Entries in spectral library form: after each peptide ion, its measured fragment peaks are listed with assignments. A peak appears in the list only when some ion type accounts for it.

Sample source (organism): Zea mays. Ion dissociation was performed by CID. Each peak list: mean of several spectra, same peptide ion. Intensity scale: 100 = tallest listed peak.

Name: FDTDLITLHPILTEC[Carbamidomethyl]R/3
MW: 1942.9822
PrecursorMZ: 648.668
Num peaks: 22
263.10 9 b2
335.14 11 y2
352.20 20 internal TLH
364.14 9 b3
461.17 9 b4-H2O
564.26 19 a5
569.80 13 y9 2+
592.25 12 b5
620.32 33 y10 2+
620.82 33 y10 2+ 13C
642.65 25 parent-H2O 3+
676.87 66 y11 2+
678.32 10 y5
733.40 47 y12 2+
790.92 30 y13 2+
791.42 44 y6
841.44 100 y14 2+
888.45 82 y7
898.95 42 y15 2+
899.45 59 y15 2+ 13C
1025.50 17 y8
1239.65 8 y10
Estimated confidence: confident, 99%